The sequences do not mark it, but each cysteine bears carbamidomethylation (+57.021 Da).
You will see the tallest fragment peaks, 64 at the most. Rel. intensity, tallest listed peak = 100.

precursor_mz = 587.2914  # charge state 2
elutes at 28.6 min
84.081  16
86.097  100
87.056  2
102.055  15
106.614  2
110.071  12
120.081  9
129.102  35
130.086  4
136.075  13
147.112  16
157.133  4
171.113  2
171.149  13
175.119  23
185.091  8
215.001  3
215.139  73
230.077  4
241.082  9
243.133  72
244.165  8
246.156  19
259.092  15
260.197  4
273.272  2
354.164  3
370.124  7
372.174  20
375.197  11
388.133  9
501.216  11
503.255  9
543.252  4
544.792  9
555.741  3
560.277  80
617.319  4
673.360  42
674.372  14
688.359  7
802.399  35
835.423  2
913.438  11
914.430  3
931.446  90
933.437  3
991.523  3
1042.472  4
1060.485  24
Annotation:
86.097 → immonium L/I
931.446 → y8
560.277 → y5
215.139 → a2
243.133 → b2
673.360 → y6
802.399 → y7
1060.485 → y9
175.119 → y1
372.174 → b3
246.156 → y2
259.092 → internal-EE
102.055 → immonium E
913.438 → y8-H2O
375.197 → y3
501.216 → b4
503.255 → y4
241.082 → internal-EE-H2O
388.133 → internal-EEE
370.124 → internal-EEE-H2O
1042.472 → y9-H2O
543.252 → y5-NH3
354.164 → b3-H2O
171.113 → internal-LG
What it could be: {"IEEELGQEAR": "firm, 99%"}
PTMs: none | Mass error: +0.8 ppm | Explained intensity: 77% | Bonds covered: 9 of 9 | From protein: Enolase (A0A7M7H5E7) | Protein's organism: Nasonia vitripennis | Neutral mass: 1172.568 Da

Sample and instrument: Species: Nasonia vitripennis. The peptides come from proteins digested with trypsin. The instrument was Q Exactive HF.